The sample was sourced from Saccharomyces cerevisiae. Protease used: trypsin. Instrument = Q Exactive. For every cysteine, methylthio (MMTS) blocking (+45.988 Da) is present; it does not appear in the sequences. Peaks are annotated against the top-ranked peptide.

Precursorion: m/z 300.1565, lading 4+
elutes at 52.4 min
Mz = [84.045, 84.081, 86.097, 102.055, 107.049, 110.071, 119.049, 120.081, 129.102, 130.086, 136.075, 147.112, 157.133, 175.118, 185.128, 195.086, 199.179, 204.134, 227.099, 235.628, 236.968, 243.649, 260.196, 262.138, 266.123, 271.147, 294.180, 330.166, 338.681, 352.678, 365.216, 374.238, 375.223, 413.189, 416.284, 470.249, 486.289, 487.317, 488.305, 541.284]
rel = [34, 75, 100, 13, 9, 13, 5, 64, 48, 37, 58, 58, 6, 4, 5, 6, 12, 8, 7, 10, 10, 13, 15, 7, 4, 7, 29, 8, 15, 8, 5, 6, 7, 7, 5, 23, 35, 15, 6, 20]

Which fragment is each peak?
y1 147.112
y2 294.180
y3 365.216
b4 470.249
b4++ 235.628
b5 541.284
b5++ 271.147
b6++ 352.678
y1-H2O 129.102
y1-NH3 130.086
b5-H2O++ 262.138
int. GH 195.086
int. GHA 266.123
int. FGHA 413.189
Imm-E-H2O 84.045
Imm-K-NH3 84.081
Imm-E 102.055
Imm-H 110.071
Imm-F 120.081
Imm-Y 136.075

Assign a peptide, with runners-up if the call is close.
KFGHAYEAFK [very strong, 99%]